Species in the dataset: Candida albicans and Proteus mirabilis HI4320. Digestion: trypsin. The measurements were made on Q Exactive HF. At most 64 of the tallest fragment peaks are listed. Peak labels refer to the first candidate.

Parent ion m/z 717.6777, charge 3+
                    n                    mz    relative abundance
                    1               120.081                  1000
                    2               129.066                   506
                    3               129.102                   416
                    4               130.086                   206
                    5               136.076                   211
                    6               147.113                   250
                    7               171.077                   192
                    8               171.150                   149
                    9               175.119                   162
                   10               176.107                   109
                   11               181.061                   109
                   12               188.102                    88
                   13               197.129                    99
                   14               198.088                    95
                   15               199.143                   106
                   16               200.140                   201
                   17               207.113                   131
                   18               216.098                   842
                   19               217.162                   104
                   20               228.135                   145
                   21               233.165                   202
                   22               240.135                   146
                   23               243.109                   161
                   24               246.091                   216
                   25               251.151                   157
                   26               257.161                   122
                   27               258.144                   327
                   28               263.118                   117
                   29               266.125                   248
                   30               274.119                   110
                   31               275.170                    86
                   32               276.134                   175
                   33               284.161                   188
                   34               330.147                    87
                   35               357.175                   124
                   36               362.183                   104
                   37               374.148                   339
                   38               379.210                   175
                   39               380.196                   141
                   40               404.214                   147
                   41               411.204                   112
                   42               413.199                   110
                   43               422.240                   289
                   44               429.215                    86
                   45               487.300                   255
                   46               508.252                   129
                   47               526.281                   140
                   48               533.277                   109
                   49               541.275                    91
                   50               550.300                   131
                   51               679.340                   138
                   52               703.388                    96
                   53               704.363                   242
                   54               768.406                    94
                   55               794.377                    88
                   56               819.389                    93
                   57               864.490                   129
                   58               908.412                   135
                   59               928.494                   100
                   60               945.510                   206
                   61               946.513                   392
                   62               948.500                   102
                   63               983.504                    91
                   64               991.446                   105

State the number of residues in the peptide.
17 residues.

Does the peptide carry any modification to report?
Yes, the peptide carries oxidation on M10.

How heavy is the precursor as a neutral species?
2150.011 Da. Working: subtract the proton mass 1.00728 from the m/z, then multiply by 3.

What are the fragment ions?
F immonium	120.08
y1-H2O+	129.10
y1-NH3+	130.09
y1+	147.11
a2+	188.10
b2-H2O+	198.09
b2+	216.10
y2-H2O+	257.16
y2-NH3+	258.14
y2+	275.17
int NIE	357.18
int ELH-H2O	362.18
int LHQ	379.21
int ELH	380.20
y3+	422.24
int ELHQ	508.25
int LHQF	526.28
y4-NH3+	533.28
y4+	550.30
y5+	679.34
y6+	794.38
b7-NH3+	819.39
y7+	908.41
b8+	983.50
y8-CH4SO+	991.45

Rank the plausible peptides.
TNIELHQFIM[Oxidation]NDEQFQK
Conf.: 99%

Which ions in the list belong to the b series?
b2 and b8.